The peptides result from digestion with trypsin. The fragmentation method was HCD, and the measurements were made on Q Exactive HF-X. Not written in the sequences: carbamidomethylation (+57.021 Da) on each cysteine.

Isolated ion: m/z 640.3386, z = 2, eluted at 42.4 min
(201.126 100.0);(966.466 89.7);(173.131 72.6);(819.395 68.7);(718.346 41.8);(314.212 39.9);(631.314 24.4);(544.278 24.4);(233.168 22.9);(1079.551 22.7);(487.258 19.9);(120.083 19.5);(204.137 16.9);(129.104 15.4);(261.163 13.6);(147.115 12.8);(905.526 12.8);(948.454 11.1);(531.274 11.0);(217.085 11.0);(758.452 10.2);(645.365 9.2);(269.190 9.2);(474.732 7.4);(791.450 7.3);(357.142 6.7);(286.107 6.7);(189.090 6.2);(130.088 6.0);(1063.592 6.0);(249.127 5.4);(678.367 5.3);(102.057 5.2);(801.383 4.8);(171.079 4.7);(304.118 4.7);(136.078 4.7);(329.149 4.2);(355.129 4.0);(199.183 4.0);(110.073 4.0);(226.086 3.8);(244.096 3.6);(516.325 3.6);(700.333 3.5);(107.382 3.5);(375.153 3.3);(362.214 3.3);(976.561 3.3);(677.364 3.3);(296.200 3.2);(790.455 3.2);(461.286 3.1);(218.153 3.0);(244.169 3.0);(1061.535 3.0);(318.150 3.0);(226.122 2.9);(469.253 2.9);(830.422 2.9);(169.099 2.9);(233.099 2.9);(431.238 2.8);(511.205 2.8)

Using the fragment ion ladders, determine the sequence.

Converting the precursor at m/z 640.3386 (2+) to neutral mass gives 1278.663 Da.

y ions: C-terminus first, starting mass water plus a proton (19.018):
y1 147.115: +128.097 = K
y2 204.137: +57.022 = G
y ion 487.258: +283.121 = possibly P + W
y ion 544.278: +57.020 = G
y ion 631.314: +87.036 = S
y ion 718.346: +87.032 = S
y ion 819.395: +101.049 = T
y ion 966.466: +147.071 = F
y ion 1079.551: +113.085 = L/I
The last y ion falls 200.12 short of MH+, which corresponds to possibly L/I + S, or T + V

With a proton (1.007) as the starting point, the b ladder from the N-terminus reads:
b2 201.126: +200.119 = possibly L/I + S, or T + V
b3 314.212: +113.086 = L/I
b4 461.286: +147.074 = F

What the steps support is <gap 200.119>LFTSSG<gap 283.121>GK; they leave the rest open. L stands for leucine or isoleucine, which have the same mass.

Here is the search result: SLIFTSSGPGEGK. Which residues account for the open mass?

200.119 Da is SL, whose residues add up to 200.116.
283.121 Da is PGE, whose residues add up to 283.117.
Calculated mass 1278.646 Da; observed 1278.663 Da.

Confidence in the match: almost certain
Assigned peaks:
201.126  b2
966.466  y10
173.131  a2
819.395  y9
718.346  y8
314.212  b3
631.314  y7
544.278  y6
233.168  internal IF-CO
1079.551  y11
487.258  y5
120.083  imm. F
204.137  y2
129.104  y1-H2O
261.163  internal IF
147.115  y1
948.454  y10-H2O
531.274  y11-H2O^2
474.732  y10-H2O^2
189.090  internal TS
130.088  y1-NH3
249.127  internal FT
102.057  imm. E
801.383  y9-H2O
171.079  internal TS-H2O
329.149  internal SSGP
226.086  internal GEG-H2O
244.096  internal GEG
700.333  y8-H2O
362.214  internal IFT
296.200  b3-H2O
461.286  b4
1061.535  y11-H2O